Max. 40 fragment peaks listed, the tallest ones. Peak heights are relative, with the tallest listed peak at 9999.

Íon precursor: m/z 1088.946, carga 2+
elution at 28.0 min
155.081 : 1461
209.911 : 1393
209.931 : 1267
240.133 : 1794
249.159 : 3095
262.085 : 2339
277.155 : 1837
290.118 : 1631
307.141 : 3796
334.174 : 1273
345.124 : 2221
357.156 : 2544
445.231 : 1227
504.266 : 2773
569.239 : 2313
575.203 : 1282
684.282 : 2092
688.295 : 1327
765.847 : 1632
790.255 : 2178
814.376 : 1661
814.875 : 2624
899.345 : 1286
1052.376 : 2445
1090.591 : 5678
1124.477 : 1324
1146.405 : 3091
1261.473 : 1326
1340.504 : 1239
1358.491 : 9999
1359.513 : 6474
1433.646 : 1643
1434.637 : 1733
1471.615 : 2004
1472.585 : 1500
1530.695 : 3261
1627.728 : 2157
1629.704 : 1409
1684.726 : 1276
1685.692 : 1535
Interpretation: LTC[+57.0215]TTELPDSC[+57.0215]NTDFDC[+57.0215]K [high]
PTMs: carbamidomethylation on C3, carbamidomethylation on C11 and carbamidomethylation on C17
Intensity explained: 29%
Bond coverage: 5 of 17
Protein: WAP four-disulfide core domain protein 8 (WFDC8, Q8IUA0)
Location: 56-73
Stretches of unproven order: L1-L7, P8-D9, S10-C11, N12-D14, F15-D16, C17-K18
Matched peaks:
  290.118 y2-NH3
  307.141 y2
  357.156 b3-H2O
  569.239 y4
  688.295 b6-H2O
  899.345 y7
  1146.405 y9
  1340.504 y11-H2O
  1358.491 y11

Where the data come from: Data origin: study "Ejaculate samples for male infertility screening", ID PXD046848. Sample source (organism): Homo sapiens. Sample conditions: material: spermatozoa; clinical group: healthy normozoospermic fertile. Enzyme used for proteolysis: trypsin. Recorded on Q Exactive HF.